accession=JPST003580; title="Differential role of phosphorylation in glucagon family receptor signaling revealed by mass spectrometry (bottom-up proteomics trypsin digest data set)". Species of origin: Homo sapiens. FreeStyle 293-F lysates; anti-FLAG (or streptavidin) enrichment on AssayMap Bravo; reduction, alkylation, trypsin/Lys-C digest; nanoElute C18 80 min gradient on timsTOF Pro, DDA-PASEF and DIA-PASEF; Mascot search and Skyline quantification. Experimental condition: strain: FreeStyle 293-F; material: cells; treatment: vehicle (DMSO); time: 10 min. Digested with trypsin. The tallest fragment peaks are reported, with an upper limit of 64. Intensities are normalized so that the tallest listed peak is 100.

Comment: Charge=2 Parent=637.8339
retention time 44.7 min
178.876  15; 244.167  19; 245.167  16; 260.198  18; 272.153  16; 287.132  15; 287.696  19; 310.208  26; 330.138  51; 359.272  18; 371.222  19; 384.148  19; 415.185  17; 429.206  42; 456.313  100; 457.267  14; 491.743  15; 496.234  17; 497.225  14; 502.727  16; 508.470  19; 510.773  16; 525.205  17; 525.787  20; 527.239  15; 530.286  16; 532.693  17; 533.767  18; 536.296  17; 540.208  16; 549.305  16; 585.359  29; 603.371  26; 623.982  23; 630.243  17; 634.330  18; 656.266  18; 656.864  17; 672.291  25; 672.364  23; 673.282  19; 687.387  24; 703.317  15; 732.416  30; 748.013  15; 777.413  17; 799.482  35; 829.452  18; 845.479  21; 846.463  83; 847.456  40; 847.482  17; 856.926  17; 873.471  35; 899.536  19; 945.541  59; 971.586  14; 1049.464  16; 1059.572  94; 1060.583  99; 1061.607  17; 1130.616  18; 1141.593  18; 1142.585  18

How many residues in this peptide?
It has 11 residues.

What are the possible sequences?
(cam)-SANVNEFPVLK
P(correct): 0.90

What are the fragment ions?
260.20 = y2 | 310.21 = int. PVL | 330.14 = b3 | 429.21 = b4 | 456.31 = y4 | 530.29 = y9^2 | 603.37 = y5 | 672.29 = b6 | 732.42 = y6 | 829.45 = y7-NH3 | 846.46 = y7 | 945.54 = y8 | 1059.57 = y9 | 1060.58 = y9 isotope | 1130.62 = y10